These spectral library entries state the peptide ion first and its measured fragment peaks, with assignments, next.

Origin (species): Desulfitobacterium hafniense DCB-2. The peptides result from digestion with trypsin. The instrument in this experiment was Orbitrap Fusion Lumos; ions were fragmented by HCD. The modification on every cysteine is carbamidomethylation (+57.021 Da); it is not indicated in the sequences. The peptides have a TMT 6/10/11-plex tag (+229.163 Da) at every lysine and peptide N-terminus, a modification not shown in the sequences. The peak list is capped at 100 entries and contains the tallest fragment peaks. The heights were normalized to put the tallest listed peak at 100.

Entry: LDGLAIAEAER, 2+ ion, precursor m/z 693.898
102.056; 4 E immonium
103.278; 2
103.281; 1
112.088; 3 R-NH3 immonium
115.088; 2
116.072; 5
143.119; 2 int(GL-CO)
154.063; 2
155.083; 2
157.110; 2 y1-H2O
157.135; 4 int(LA-CO)
158.094; 11 y1-NH3
171.114; 2 int(GL)
172.073; 2
173.094; 7 int(AE-CO)
173.151; 3
175.121; 59 y1
176.161; 2
178.251; 3
183.078; 2 int(AE-H2O)
185.130; 5 int(LA)
186.155; 4
188.161; 6
201.089; 16 int(AE)
226.121; 3
227.105; 2
229.188; 1
230.172; 62 tag ion
242.152; 6 int(GLA)
244.132; 1
251.116; 2
252.100; 2
256.168; 2 int(AIA)
269.127; 9
272.127; 5 int(AEA)
286.142; 10 int(DGL)
287.138; 7 y2-NH3
300.158; 2
304.165; 5 y2
313.190; 2
314.174; 3 int(IAE)
315.262; 18 a1
340.165; 5
343.258; 14 b1
350.219; 3
354.206; 2
355.237; 2 int(GLAI)
357.180; 10 int(DGLA)
358.176; 9 y3-NH3
360.285; 2
375.202; 33 y3
376.280; 2
385.212; 3 int(AIAE)
386.301; 4
401.171; 2 int(AEAE)
406.762; 5
425.243; 3
428.218; 1
442.273; 2
458.286; 43 b2
470.266; 4
471.318; 2
487.220; 3 y4-NH3
487.313; 1 a3
504.246; 4 y4
513.308; 2
515.308; 23 b3
540.246; 2
541.303; 2
558.257; 4 y5-NH3
575.284; 9 y5
600.398; 21 a4
628.393; 42 b4
671.343; 2 y6-NH3
671.436; 8 a5
684.894; 4 precursor-H2O^2
688.369; 8 y6
699.431; 99 b5
759.407; 14 y7
784.521; 6 a6
812.516; 38 b6
855.558; 2 a7
872.492; 6 y8
883.553; 25 b7
911.504; 2 y9-H2O
912.488; 2 y9-NH3
929.513; 100 y9
984.602; 4 a8
1012.597; 20 b8
1026.531; 2 y10-H2O
1027.516; 4 y10-NH3
1044.541; 36 y10
1083.635; 7 b9
1157.626; 17
1184.681; 2
1211.641; 7
1214.649; 7
1228.663; 41
1229.663; 52
1231.673; 37
Probability: 99%

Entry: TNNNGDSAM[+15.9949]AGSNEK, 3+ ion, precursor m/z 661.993
100.827; 8
101.054; 7
101.144; 7
101.229; 7
102.373; 7
103.188; 7
105.324; 8
105.680; 7
107.064; 7
108.856; 8
108.952; 8
109.491; 7
121.814; 7
136.473; 9
138.056; 17
143.082; 11
148.993; 10
149.130; 10
152.475; 9
156.040; 9
156.575; 10
156.892; 10
158.118; 16
167.496; 11
173.151; 10
175.120; 17
178.250; 100
178.257; 34
184.206; 10
184.816; 11
186.017; 12
191.718; 11
193.462; 12
230.172; 55 tag ion
250.894; 11
289.177; 14
304.644; 13
319.875; 14
321.938; 14
322.563; 15
322.911; 14
359.084; 14
376.279; 51 y1
445.265; 24 b2
453.791; 13
457.715; 14
537.019; 15
559.309; 22 b3
596.807; 13
667.519; 13
668.934; 14
669.447; 14
673.350; 21 b4
706.395; 27 y4
730.370; 15 b5
763.421; 60 y5
834.459; 39 y6
845.403; 41 b6
897.755; 14
914.424; 31 b7-H2O
917.499; 17 y7-CH4SO
932.430; 30 b7
977.408; 14
1003.472; 43 b8
1030.329; 13
1712.471; 16
Probability: 99%

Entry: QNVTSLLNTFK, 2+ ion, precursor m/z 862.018
104.823; 4
106.458; 4
111.210; 3
112.209; 4
112.418; 4
112.902; 4
116.920; 4
133.751; 4
135.430; 4
138.838; 5
158.035; 5
158.495; 5
173.151; 10
178.254; 52
186.154; 13
196.496; 5
198.461; 5
209.957; 5
216.322; 6
230.172; 100 tag ion
250.839; 5
262.181; 5
288.914; 5
316.341; 6
330.237; 22 a1
358.232; 45 b1
360.859; 5
373.116; 6
376.279; 45 y1
377.791; 6
436.331; 6
444.281; 10 a2
451.433; 5
451.772; 7
472.275; 50 b2
486.815; 6
523.348; 20 y2
543.349; 23 a3
571.346; 22 b3
624.397; 19 y3
628.183; 6
672.393; 24 b4
705.926; 7
734.326; 6
738.440; 23 y4
741.416; 12 b5-H2O
759.426; 42 b5
781.211; 7
844.515; 13 a6
851.524; 20 y5
853.507; 14 precursor-NH3^2
872.510; 20 b6
964.608; 11 y6
985.595; 18 b7
1051.643; 11 y7
1089.568; 7
1099.640; 21 b8
1152.686; 11 y8
1182.671; 9 b9-H2O
1225.690; 6
1365.800; 8 y10
1493.848; 8
1551.860; 7
1567.912; 17
1568.910; 19
1590.186; 7
1710.137; 6
Probability: 99%

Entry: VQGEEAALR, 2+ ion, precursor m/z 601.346
101.072; 3 Q immonium
102.056; 7 E immonium
110.072; 5
112.088; 4 R-NH3 immonium
115.087; 3
116.071; 4
136.077; 5
156.115; 4
157.135; 3
158.094; 5 y1-NH3
173.151; 5
175.120; 53 y1
175.158; 3
176.161; 8
176.167; 2
176.542; 2
178.250; 13
178.257; 5
186.154; 5
187.073; 3
188.161; 8
199.109; 3
222.089; 2
227.104; 6
229.168; 3
229.188; 2
230.172; 100 tag ion
269.126; 4
271.178; 5 y2-NH3
287.137; 4
297.122; 3 int(QGE-H2O)
298.106; 2
301.210; 5
301.246; 11 a1
313.245; 2
315.133; 2 int(QGE)
315.262; 9
322.187; 3
329.241; 12 b1
335.283; 2
343.258; 8
345.200; 2
359.215; 2
361.138; 3
376.279; 22
384.191; 16
386.708; 3
400.166; 2
401.218; 7
401.274; 3
427.147; 2
429.269; 18
430.281; 7 y4
443.271; 3
444.305; 2
446.276; 2
447.280; 3
447.316; 3
448.358; 2
457.302; 9 b2
472.312; 6
483.258; 3
498.188; 2
500.286; 35
500.308; 9
504.339; 5
514.323; 4 b3
516.284; 3
518.885; 2
530.317; 4
544.336; 2
559.324; 8 y5
562.717; 2
583.388; 3
587.327; 3
592.832; 4 precursor-NH3^2
615.374; 3 a4
631.405; 3
643.367; 10 b4
702.387; 2
703.388; 47
744.410; 5 a5
745.390; 7 y7
772.411; 21 b5
802.460; 8
815.450; 3 a6
843.448; 20 b6
856.422; 6 y8-NH3
860.418; 12
873.448; 16 y8
886.494; 3 a7
912.515; 3
914.484; 21 b7
972.518; 9
973.502; 2
1026.527; 5
1028.543; 3
1029.543; 4
1043.556; 18
1044.553; 44
Probability: 99%

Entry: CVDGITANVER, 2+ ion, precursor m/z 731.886
110.072; 7
112.088; 4 R-NH3 immonium
116.072; 8
158.094; 10 y1-NH3
167.083; 11
173.093; 4 int(TA)
173.151; 7
175.120; 59 y1
175.158; 5
176.161; 7
178.252; 22
184.109; 10
186.089; 5 int(AN)
186.125; 6
186.155; 5
188.161; 13
195.078; 8
201.125; 4
212.105; 26
230.172; 100 tag ion
240.136; 5
264.099; 4
269.127; 12
287.137; 20 y2-NH3
304.164; 6 y2
331.221; 14
359.216; 32
362.209; 31 a1
364.705; 5
376.279; 25
386.206; 7 y3-NH3
390.204; 41 b1
402.258; 7
403.232; 5 y3
405.740; 5
419.738; 6
420.221; 4
429.227; 11
430.254; 40
438.232; 8
461.278; 10 a2
464.745; 4
472.301; 10
489.273; 10 b2
490.323; 4
491.306; 7
500.249; 8 y4-NH3
505.323; 9
509.776; 4
515.344; 11
517.276; 5 y4
543.338; 54
561.361; 4
562.344; 4
588.314; 5 y5
604.301; 51 b3
616.355; 4
651.924; 5
661.322; 46 b4
662.407; 4
663.393; 5
683.396; 5
689.362; 8 y6
701.408; 9
709.414; 4
713.371; 14
722.911; 9
726.440; 6
746.412; 21 a5
754.434; 28
774.407; 38 b5
802.445; 4 y7
806.464; 7
807.447; 5
815.442; 6
827.415; 9
841.460; 4 y8-H2O
845.428; 6
847.473; 6
857.444; 15 b6-H2O
859.468; 91 y8
875.455; 22 b6
921.489; 7
928.481; 7 b7-H2O
946.492; 17 b7
965.530; 4
974.495; 20 y9
1018.542; 14
1060.535; 25 b8
1073.564; 18 y10
1087.554; 5
1159.603; 4 b9
1233.594; 16
1286.686; 4
1287.606; 6
1287.695; 4
1290.616; 4
1304.631; 23
1305.631; 36
1307.640; 24
Probability: 99%

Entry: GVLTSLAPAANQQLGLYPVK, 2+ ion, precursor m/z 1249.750
136.076; 2 Y immonium
160.321; 1
162.687; 1
169.098; 6 int(AP)
169.134; 2 int(PV-CO)
173.150; 2
178.249; 9
178.256; 12
186.154; 2
188.161; 2
188.167; 2
197.129; 2 int(PV)
204.390; 2
205.851; 2
230.163; 2
230.171; 31 tag ion
230.179; 2
240.135; 5 int(APA)
242.149; 1 int(QL)
243.110; 4 int(NQ)
251.659; 2
259.198; 2 a1
277.417; 2
282.261; 2
287.193; 16 b1
299.173; 2 int(QLG)
314.147; 3 int(ANQ)
324.560; 2
326.140; 1
326.184; 2
327.549; 2
353.183; 2
354.142; 2
354.179; 12 int(PAAN)
358.267; 22 a2
364.069; 2
371.170; 7 int(NQQ)
371.205; 4
376.278; 47 y1
386.262; 37 b2
394.172; 2
425.217; 2
442.207; 2 int(ANQQ)
465.212; 7
471.352; 5 a3
475.347; 4 y2
482.238; 9 int(PAANQ)
485.332; 3
499.266; 3
499.347; 30 b3
523.290; 2
524.249; 3
555.291; 2
556.369; 5
556.404; 2
570.300; 2
571.396; 3
572.400; 100 y3
582.386; 6 b4-H2O
593.272; 6
600.396; 31 b4
610.297; 10 int(PAANQQ)
643.401; 4
659.433; 9 a5
669.417; 26 b5-H2O
676.893; 4
687.428; 61 b5
706.356; 4
723.382; 4
735.464; 30 y4
754.505; 3
763.376; 5
771.209; 3
772.518; 22 a6
780.403; 4
782.502; 21 b6-H2O
799.530; 2
800.512; 55 b6
843.555; 6 a7
847.075; 2
848.472; 2
848.543; 3 y5
853.540; 3 b7-H2O
870.545; 3
871.550; 90 b7
893.490; 4
904.802; 2
905.570; 20 y6
1011.646; 3 a9
1018.656; 10 y7
1028.559; 3
1039.642; 12 b9
1110.678; 12 b10
1224.719; 7 b11
1352.784; 5 b12
1369.807; 3
1480.841; 3 b13
1627.948; 5 y13
1650.941; 4 b15
1957.593; 2
Probability: 99%